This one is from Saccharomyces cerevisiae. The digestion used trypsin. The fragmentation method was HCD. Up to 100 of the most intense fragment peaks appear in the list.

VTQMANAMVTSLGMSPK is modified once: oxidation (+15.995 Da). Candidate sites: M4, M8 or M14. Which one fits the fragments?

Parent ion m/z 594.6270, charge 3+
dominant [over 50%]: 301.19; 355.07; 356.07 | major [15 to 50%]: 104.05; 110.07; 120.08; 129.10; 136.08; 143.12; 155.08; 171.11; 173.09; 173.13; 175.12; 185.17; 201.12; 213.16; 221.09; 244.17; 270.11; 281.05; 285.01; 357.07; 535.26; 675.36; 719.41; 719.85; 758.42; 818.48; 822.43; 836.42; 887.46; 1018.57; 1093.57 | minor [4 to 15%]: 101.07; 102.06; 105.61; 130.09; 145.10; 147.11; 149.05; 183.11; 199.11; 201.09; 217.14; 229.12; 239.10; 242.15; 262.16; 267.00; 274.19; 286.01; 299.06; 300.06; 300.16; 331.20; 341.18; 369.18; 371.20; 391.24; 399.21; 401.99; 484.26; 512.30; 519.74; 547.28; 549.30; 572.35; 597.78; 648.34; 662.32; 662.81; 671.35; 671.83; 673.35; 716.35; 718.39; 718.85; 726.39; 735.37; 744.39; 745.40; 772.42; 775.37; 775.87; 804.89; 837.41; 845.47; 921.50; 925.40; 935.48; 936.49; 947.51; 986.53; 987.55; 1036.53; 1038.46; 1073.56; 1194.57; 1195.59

The signal assigned to y5 at 535.26, y7 at 735.37 and y8 at 836.42 is compatible with M14 and not with M8. Supporting ion data: y5 at 535.26, y7 at 735.37 and y8 at 836.42. Fit: M14, not M4. The residue carrying it is M14: VTQMANAMVTSLGM[Oxidation]SPK.

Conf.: 0.99
Peak assignments: 147.11 is y1 | 244.17 is y2 | 331.20 is y3 | 535.26 is y5 | 648.34 is y6 | 735.37 is y7 | 836.42 is y8 | 935.48 is y9 | 201.12 is b2 | 716.35 is b7 | 129.10 is y1-H2O | 130.09 is y1-NH3 | 772.42 is y8-CH4SO | 718.85 is y14-NH3++ | 183.11 is b2-H2O | 173.13 is a2 | 301.19 is a3 | 101.07 is imm(Q) | 104.05 is imm(M)
Looks chimeric with: KADATSVAVDASISAFPK (3+), giving 391.24 is y3 | 549.30 is y5 | 673.35 is b7 | 744.39 is b8